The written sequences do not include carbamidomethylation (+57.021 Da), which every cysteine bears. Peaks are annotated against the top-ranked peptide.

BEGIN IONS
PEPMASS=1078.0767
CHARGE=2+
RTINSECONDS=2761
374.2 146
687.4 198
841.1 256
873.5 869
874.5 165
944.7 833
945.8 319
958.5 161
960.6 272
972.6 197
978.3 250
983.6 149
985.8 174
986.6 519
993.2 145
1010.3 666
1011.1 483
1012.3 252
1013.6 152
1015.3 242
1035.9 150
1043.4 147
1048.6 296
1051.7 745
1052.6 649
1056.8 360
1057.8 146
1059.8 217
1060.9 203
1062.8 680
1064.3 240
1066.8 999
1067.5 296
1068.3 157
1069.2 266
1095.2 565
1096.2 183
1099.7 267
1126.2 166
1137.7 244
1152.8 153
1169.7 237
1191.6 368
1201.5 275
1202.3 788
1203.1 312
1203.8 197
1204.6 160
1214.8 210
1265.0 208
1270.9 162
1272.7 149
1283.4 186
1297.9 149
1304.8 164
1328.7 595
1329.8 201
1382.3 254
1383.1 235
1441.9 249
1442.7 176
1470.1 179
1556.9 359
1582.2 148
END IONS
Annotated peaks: y8 at 873.5; y12 at 1328.7; y9 at 986.6; y14 at 1556.9; y10 at 1099.7; p-H2O^2 at 1069.2; y18^2 at 978.3; y13 at 1441.9; b11 at 1169.7; y11 at 1214.8; y12 M+1 at 1329.8; y6 at 687.4; y13 M+1 at 1442.7; y8 M+1 at 874.5
Best candidate: LSVGLEDINDLIADLDQALK
Certainty: almost certain
Elemental formula: C94H159N23O34 | Calculated monoisotopic mass: 2154.1420 Da | Precursor error: -1.5 ppm | Bond coverage: 9 of 19 | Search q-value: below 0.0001 | Measured neutral mass: 2154.139 Da

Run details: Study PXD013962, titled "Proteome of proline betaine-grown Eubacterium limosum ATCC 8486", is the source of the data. Organism: Eubacterium limosum. Sample conditions: strain: ATCC 8486; material: cells; medium: defined medium with 50 mM proline betaine; treatment: growth substrate proline betaine. The protein sample was treated with trypsin for digestion. Instrument: Orbitrap Fusion. Expect fragment mass errors of up to 0.5 m/z.